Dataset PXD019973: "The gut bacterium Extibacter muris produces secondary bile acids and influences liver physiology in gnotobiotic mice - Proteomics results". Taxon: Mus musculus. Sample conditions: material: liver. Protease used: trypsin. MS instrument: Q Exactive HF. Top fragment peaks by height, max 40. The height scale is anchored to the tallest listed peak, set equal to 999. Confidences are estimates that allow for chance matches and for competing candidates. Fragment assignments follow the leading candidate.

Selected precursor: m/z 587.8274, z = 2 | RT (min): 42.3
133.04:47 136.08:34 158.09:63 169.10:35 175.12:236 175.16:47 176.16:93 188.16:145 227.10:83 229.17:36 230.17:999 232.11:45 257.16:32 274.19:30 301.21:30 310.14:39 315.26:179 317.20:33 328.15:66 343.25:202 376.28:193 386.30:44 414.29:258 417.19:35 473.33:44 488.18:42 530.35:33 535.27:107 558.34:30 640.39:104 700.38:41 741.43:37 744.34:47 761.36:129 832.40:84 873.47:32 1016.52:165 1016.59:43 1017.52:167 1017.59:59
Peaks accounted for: 175.12: y1 +R, 274.19: y2 +V, 535.27: y4 +TC(+57.02), 761.36: y6 +PE, 832.40: y7 +A, 343.25: b1 +(+229.16)-L, 414.29: b2 +A, 640.39: b4 +PE, 741.43: b5 +T, 158.09: y1-NH3, 257.16: y2-NH3, 417.19: y3-NH3, 744.34: y6-NH3, 315.26: a1, 386.30: a2, 310.14: int(PET-H2O), 328.15: int(PET), 488.18: int(PETC(+57.02)), 133.04: immonium C(cam), 230.17: whole tag
Interpretation: (+229.16)-LAPETC(+57.02)VR - 99%
Modified residues: a TMT 6/10/11-plex tag on the N-terminus and carbamidomethylation on C6
Theoretical neutral mass: 1173.6379 Da
Error: +2.0 ppm
Backbone bonds with an ion: 6 of 7
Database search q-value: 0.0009
Protein's organism: Mus musculus
Measured neutral mass: 1173.640 Da
Residues whose order the peaks leave open: P3-E4